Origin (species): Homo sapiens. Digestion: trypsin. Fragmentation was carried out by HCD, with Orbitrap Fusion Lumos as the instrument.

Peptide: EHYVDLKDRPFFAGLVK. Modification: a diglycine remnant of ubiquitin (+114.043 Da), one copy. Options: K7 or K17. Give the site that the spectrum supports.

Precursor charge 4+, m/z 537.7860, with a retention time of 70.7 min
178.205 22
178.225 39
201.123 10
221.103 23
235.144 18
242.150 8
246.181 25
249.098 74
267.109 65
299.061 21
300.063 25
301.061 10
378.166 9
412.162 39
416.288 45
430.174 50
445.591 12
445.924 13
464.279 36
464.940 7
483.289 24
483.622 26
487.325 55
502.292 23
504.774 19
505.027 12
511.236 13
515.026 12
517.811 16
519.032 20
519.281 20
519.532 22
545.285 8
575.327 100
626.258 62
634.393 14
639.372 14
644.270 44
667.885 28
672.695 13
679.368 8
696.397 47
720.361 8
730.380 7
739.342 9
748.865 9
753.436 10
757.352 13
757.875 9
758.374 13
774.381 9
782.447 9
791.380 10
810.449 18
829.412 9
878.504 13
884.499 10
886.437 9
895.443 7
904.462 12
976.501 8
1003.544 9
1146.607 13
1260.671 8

It is on K7, making the peptide EHYVDLK[GG]DRPFFAGLVK. The observation of y4 at 416.288, y5 at 487.325 and y10(2+) at 575.327 is consistent with K7 and inconsistent with K17.

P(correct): 0.99
Fragment annotation: 242.150 int(AGL), 246.181 y2, 249.098 b2-H2O, 267.109 b2, 378.166 int(YVD), 412.162 b3-H2O, 416.288 y4, 430.174 b3, 487.325 y5, 502.292 y12(3+), 511.236 b4-H2O, 517.811 y9(2+), 575.327 y10(2+), 626.258 b5-H2O, 634.393 y6, 644.270 b5, 696.397 y11(2+), 739.342 b6-H2O, 748.865 b11-H2O(2+), 757.352 b6, 757.875 b11(2+), 758.374 b11(2+) iso1, 810.449 y13(2+), 878.504 y8, 886.437 b14-H2O(2+), 895.443 b14(2+)